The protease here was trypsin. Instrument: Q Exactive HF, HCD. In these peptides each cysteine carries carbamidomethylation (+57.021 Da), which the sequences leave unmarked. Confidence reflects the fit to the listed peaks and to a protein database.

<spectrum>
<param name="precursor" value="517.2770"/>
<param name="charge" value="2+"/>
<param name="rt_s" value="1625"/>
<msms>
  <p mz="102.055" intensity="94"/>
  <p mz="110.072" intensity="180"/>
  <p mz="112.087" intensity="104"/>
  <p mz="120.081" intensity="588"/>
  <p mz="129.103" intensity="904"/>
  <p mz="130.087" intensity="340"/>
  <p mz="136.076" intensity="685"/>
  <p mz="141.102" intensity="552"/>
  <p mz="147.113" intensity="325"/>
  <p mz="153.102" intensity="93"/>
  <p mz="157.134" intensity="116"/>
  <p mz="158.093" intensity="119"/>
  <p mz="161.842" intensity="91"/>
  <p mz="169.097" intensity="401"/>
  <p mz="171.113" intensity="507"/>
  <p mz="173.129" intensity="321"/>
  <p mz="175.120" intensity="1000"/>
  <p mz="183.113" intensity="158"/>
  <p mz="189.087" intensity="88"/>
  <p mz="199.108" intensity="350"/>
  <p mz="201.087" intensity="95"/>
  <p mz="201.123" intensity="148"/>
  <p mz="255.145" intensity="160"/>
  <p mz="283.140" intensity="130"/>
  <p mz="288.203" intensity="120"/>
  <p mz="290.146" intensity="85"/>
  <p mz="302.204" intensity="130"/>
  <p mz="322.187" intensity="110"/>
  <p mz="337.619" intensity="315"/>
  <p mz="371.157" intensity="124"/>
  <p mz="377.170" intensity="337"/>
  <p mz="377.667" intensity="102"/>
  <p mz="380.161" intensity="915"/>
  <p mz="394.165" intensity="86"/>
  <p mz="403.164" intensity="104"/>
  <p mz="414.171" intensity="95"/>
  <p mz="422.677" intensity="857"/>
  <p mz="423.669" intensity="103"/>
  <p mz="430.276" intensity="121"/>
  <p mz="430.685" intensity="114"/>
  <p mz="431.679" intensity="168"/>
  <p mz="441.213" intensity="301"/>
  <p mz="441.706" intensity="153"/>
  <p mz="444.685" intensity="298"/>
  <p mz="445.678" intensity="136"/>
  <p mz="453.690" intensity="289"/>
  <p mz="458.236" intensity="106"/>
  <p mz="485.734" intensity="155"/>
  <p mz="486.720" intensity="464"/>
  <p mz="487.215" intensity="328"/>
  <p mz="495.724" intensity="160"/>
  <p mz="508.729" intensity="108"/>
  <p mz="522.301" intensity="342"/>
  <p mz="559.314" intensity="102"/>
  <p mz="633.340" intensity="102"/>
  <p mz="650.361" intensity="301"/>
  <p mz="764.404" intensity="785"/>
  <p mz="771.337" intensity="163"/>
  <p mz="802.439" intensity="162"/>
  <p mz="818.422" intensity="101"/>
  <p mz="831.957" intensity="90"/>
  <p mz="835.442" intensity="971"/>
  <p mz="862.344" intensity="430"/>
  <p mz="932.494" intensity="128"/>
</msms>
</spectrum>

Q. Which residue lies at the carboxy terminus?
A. Arginine (R)

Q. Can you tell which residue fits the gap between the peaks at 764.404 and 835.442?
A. Gap 71.038: alanine (A), residue mass 71.037.

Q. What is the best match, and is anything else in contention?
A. TPANQSIFR
P(correct): 99%
Other candidates: none in contention

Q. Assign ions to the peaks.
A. 112.09 = imm. R-NH3; 120.08 = imm. F; 158.09 = y1-NH3; 171.11 = a2; 175.12 = y1; 199.11 = b2; 283.14 = internal PAN; 322.19 = y2; 458.24 = y8-NH3(2+); 522.30 = y4; 633.34 = y5-NH3; 650.36 = y5; 764.40 = y6; 818.42 = y7-NH3; 835.44 = y7; 932.49 = y8

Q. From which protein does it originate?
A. aspartate--tRNA ligase (PTTT1_LOCUS7921, A0A8J9TF93), residues 266 to 274.